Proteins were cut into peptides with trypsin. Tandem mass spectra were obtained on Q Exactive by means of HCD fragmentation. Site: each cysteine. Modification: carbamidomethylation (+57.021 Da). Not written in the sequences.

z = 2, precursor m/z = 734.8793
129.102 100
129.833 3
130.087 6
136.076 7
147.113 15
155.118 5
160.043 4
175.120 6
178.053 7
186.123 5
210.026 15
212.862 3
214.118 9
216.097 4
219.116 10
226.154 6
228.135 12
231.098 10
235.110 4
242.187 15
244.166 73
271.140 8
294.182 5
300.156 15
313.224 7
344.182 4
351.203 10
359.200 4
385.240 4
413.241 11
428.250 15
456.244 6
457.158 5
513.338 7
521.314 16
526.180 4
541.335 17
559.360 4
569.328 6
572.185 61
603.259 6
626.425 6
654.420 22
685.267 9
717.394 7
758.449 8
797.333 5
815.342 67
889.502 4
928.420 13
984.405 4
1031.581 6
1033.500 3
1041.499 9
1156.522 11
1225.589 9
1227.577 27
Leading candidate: IKADLIPDEDDPK (firm)
Chemical formula: C64H105N15O24
Precursor error: -1.1 ppm
Backbone bonds with an ion: 8 of 12
Fragment ions: y1-H2O at 129.102; y1-NH3 at 130.087; y1 at 147.113; y2-H2O at 226.154; b2 at 242.187; y2 at 244.166; ADL internal at 300.156; b3 at 313.224; ADLI internal at 413.241; b4 at 428.250; PDED internal at 457.158; a5 at 513.338; b5 at 541.335; PDEDD internal at 572.185; y5 at 603.259; a6 at 626.425; b6 at 654.420; y7-H2O at 797.333; y7 at 815.342; y8 at 928.420; b11 at 1225.589; y11 at 1227.577